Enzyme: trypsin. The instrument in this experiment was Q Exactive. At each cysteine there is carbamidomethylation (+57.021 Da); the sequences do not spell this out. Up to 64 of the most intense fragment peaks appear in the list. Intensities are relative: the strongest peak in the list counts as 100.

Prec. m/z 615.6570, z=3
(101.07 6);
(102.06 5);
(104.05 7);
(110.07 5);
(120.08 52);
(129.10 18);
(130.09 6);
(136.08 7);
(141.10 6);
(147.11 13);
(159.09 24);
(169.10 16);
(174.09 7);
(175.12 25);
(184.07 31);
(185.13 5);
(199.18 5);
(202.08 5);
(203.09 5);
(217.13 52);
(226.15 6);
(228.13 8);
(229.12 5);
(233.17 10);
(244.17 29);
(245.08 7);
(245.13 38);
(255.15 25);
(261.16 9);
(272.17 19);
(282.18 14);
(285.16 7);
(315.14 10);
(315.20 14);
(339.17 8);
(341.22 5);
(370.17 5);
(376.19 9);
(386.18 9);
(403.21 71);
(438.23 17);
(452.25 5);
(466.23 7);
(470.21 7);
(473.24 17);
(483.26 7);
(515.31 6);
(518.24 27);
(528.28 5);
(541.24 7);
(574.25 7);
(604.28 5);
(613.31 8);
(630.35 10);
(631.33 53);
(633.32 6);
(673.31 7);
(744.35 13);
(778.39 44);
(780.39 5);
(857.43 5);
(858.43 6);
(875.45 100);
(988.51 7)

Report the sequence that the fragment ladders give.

Precursor: m/z 615.6570; charge: 3+; neutral mass: 1843.949 Da.

Beginning at water plus a proton (19.018), read the y ions from the C-terminus:
y1 175.12: +156.10 = R
y2 272.17: +97.05 = P
y3 403.21: +131.04 = M
y4 518.24: +115.03 = D
y5 631.33: +113.09 = L/I
y6 778.39: +147.06 = F
y7 875.45: +97.06 = P
Subtracting the last y ion from MH+: 969.51 = a stretch of undetermined residues

Here is the b series, read from the N-terminus and starting from a proton (1.007):
b2 203.09: +202.08 = perhaps A + M, or T + T (order unknown)
b 574.25: +371.16 = a stretch of undetermined residues
b 673.31: +99.06 = V
b 744.35: +71.04 = A
b 857.43: +113.08 = L/I

Across the two ladders, b 857.43 to the complement of y 875.45: 113.08 = L/I

That gives <gap 202.08><gap 371.16>VALLPFLDMPR; these steps do not settle the rest. Any L could be I.

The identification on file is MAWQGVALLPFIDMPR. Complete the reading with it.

- MA: calculated 202.078, observed 202.08
- WQG: calculated 371.159, observed 371.16
Calculated mass 1843.948 Da; observed 1843.949 Da.

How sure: high, 99%
Ion assignments: [(875.45, "y7"), (403.21, "y3"), (631.33, "y5"), (120.08, "F immonium"), (217.13, "int. PF-CO"), (778.39, "y6"), (245.13, "int. PF"), (518.24, "y4"), (255.15, "y2-NH3"), (175.12, "y1"), (159.09, "W immonium"), (272.17, "y2"), (473.24, "int. PFID"), (438.23, "y7++"), (744.35, "b7"), (233.17, "int. FI-CO"), (315.14, "int. WQ"), (261.16, "int. FI"), (376.19, "int. FID"), (386.18, "y3-NH3"), (228.13, "int. GVA"), (613.31, "y5-H2O"), (574.25, "b5"), (673.31, "b6"), (104.05, "M immonium"), (285.16, "int. QGV"), (101.07, "Q immonium"), (858.43, "y7-NH3"), (857.43, "b8"), (185.13, "int. AL"), (203.09, "b2"), (604.28, "int. PFIDM"), (229.12, "int. ID"), (341.22, "int. GVAL")]